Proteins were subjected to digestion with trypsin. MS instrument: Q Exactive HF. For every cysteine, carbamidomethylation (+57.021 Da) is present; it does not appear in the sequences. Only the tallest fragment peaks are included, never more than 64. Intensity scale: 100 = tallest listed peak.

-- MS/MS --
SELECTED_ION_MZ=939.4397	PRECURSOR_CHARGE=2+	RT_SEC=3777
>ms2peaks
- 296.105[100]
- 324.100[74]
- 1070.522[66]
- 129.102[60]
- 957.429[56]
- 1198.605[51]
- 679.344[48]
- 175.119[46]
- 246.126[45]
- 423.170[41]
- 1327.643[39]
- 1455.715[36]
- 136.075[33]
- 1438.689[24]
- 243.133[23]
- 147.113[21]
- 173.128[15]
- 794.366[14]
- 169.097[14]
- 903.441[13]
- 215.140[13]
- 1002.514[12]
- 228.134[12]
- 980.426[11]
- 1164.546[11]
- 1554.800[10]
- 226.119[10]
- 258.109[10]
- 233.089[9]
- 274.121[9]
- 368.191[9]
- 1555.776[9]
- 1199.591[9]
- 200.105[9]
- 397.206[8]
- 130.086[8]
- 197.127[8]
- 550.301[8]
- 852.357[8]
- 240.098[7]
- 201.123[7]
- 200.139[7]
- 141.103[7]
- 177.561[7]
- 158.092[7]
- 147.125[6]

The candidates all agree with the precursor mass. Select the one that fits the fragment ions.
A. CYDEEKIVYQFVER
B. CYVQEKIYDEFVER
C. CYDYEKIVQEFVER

B = CYVQEKIYDEFVER.

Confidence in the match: confident, 99%
Identified fragments: Imm-Y (136.075); y1-NH3 (158.092); y1 (175.119); internal-VQ-CO (200.139); internal-VQ (228.134); internal-QE-H2O (240.098); internal-QE (258.109); a2 (296.105); b2 (324.100); b3 (423.170); y4 (550.301); y5 (679.344); y6 (794.366); b7-H2O (903.441); y7 (957.429); y8 (1070.522); y9 (1198.605); y10 (1327.643); y11-NH3 (1438.689); y11 (1455.715); y12 (1554.800)